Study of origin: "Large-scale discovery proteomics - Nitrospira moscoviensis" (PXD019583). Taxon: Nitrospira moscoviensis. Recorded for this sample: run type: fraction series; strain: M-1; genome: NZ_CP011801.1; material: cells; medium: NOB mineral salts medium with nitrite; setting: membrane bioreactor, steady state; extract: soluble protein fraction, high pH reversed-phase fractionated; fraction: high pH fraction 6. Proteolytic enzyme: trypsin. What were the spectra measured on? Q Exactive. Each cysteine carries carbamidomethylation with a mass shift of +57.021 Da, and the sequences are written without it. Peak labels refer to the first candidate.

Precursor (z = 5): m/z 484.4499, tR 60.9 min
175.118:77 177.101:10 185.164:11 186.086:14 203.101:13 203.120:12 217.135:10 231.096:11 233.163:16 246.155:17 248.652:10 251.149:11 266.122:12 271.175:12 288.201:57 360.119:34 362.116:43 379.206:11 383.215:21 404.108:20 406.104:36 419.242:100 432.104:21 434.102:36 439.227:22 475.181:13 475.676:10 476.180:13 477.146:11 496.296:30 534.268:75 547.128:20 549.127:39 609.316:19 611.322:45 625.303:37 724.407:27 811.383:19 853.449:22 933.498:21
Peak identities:
y1 +R	175.12
y2 +A	246.16
y3 +H	383.22
y4 +I	496.30
y4++	248.65
y5 +D	611.32
y6 +I	724.41
y7 +E	853.45
b5	609.32
b9	933.50
a2	203.12
internal-IHQ	379.21
Proposed peptides:
1. VMIHQPLGGFQGQATEIDIHAR - 0.90
Formula: C106H168N32O31S
Calculated mass: 2417.2274 Da
Explained intensity: 30%
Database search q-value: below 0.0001
Protein match: ATP-dependent Clp protease proteolytic subunit (clpP, A0A0K2G6Z7)
Protein's organism: Nitrospira moscoviensis
Precursor neutral mass: 2417.213 Da
Residues the ladder does not order: V1-Q5, P6-G9, F10-T15